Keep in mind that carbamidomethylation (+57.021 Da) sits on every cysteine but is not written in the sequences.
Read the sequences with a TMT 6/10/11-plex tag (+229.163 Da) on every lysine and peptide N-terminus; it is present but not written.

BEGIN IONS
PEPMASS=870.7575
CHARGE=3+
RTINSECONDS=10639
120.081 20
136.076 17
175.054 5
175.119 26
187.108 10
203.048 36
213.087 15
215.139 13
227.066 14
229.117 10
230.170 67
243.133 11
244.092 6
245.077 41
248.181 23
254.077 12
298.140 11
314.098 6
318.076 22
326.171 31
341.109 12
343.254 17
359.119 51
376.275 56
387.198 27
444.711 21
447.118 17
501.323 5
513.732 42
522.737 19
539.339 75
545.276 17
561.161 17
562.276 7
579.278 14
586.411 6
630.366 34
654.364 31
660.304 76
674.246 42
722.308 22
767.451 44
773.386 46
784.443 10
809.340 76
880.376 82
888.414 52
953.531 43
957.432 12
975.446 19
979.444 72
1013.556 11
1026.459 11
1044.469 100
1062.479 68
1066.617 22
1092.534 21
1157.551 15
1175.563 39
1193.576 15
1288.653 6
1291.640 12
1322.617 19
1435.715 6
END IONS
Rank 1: AEDDIDSSILETLVASCCNLR
Estimated probability: 99%
Elemental formula: C104[13C]4H181N28[15N]O41S2; Precursor mass error: -0.3 ppm; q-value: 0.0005; Source protein: F-box/LRR-repeat protein 18 (FBXL18, Q96ME1); Residues: 366-386; Order taken from the database: A1-D3, C18-L20
Assigned peaks:
y_1: 175.119
int(TL): 215.139
int(ED-H2O): 227.066
int(DI): 229.117
whole tag: 230.170
int(LE): 243.133
int(ED): 245.077
b_3: 545.276
y_4: 562.276
b_4: 660.304
y_5: 722.308
b_5: 773.386
y_6: 809.340
y_7: 880.376
b_6: 888.414
b_7-H2O: 957.432
b_7: 975.446
y_8: 979.444
b_8-H2O: 1044.469
b_8: 1062.479
y_9: 1092.534
b_9-H2O: 1157.551
b_9: 1175.563
y_10: 1193.576
b_10: 1288.653
y_11: 1322.617
y_12: 1435.715

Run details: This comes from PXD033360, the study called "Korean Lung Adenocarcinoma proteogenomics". Taxonomy: Homo sapiens. Recorded for this sample: material: lung tissue; clinical group: never-smoker lung adenocarcinoma without EGFR or ALK alteration; extract: tryptic peptides, high-pH reversed-phase fraction, global proteome; fraction: 2. Digestion enzyme: trypsin. Instrument: Q Exactive (fragmentation by HCD).